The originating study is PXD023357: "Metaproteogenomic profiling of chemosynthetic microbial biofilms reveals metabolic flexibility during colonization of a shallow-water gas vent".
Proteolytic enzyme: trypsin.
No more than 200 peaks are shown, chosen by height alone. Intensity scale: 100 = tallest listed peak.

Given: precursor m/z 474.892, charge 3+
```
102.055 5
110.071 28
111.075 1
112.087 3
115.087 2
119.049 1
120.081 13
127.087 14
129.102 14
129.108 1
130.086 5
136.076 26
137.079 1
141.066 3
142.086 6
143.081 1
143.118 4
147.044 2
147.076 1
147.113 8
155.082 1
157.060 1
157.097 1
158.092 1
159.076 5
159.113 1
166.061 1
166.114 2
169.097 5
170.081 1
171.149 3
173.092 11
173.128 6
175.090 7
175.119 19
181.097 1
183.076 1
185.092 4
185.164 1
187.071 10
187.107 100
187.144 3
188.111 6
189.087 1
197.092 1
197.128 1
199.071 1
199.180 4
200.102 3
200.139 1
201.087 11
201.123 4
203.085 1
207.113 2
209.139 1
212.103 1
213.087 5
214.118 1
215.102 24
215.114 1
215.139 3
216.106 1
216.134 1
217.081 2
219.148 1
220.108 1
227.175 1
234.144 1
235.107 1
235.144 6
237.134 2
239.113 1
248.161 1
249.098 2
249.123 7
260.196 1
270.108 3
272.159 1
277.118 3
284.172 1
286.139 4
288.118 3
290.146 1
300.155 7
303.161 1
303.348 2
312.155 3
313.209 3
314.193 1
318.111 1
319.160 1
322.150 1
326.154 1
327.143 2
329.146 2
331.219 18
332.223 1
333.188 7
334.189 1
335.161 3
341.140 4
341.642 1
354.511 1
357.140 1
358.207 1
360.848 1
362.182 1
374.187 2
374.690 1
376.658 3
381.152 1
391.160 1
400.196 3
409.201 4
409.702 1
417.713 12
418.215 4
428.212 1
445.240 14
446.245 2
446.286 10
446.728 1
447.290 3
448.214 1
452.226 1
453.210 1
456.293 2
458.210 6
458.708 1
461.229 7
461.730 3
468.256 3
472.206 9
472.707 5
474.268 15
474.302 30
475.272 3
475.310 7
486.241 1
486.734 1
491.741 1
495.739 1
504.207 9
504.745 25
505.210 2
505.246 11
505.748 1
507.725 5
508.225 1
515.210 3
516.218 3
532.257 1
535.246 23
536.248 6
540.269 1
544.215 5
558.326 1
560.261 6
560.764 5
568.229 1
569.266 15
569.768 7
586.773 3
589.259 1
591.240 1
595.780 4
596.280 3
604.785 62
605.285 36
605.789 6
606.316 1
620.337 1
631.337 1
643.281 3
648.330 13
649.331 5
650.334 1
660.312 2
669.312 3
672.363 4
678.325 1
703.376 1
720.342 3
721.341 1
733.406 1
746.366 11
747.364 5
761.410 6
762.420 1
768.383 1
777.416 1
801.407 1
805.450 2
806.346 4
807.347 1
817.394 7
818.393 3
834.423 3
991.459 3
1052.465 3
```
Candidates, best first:
1) DVAESSPSFGDRR (confidence 0.99)
Mods: none; Molecular formula: C58H91N19O23; Theoretical neutral mass: 1421.6535 Da; Bonds covered: 7 of 12; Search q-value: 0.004; Observed mass: 1421.654 Da; Stretches of unproven order: D1-V2, P7-D11
Marked peaks: imm(E) at 102.055, imm(R-NH3) at 112.087, imm(F) at 120.081, int. SP-CO at 157.097, y1-NH3 at 158.092, y2^2+ at 166.114, int. AE-CO at 173.092, y1 at 175.119, int. AE-H2O at 183.076, int. SP at 185.092, a2 at 187.107, a2 13C at 188.111, int. ES-CO at 189.087, b2-H2O at 197.092, int. ES-H2O at 199.071, int. AE at 201.087, int. SF-CO at 207.113, b2 at 215.102, y3-NH3^2+ at 215.114, b2 13C at 216.106, int. ES at 217.081, int. SF at 235.107, int. AES-H2O at 270.108, b3 at 286.139, int. AES at 288.118, int. VAE at 300.155, y2-H2O at 313.209, y2-NH3 at 314.193, y2 at 331.219, y2 13C at 332.223, y7-NH3^2+ at 409.201, y7-NH3^2+ 13C at 409.702, y7^2+ at 417.713, y7^2+ 13C at 418.215, y8-H2O^2+ at 452.226, y8^2+ at 461.229, y8^2+ 13C at 461.730, y4-NH3 at 486.241, y9-H2O^2+ at 495.739, int. PSFGD at 504.207, y9^2+ at 504.745, int. PSFGD 13C at 505.210, y9^2+ 13C at 505.246, y9^2+ 13C2 at 505.748, y10-H2O^2+ at 560.261, y10-H2O^2+ 13C at 560.764, y10^2+ at 569.266, y10^2+ 13C at 569.768, y11-H2O^2+ at 595.780, y11-H2O^2+ 13C at 596.280, y11^2+ at 604.785, y11^2+ 13C at 605.285, y11^2+ 13C2 at 605.789, int. PSFGDR at 660.312, y6-NH3 at 720.342, y6-NH3 13C at 721.341, y7-NH3 at 817.394, y7-NH3 13C at 818.393, y7 at 834.423, y9-NH3 at 991.459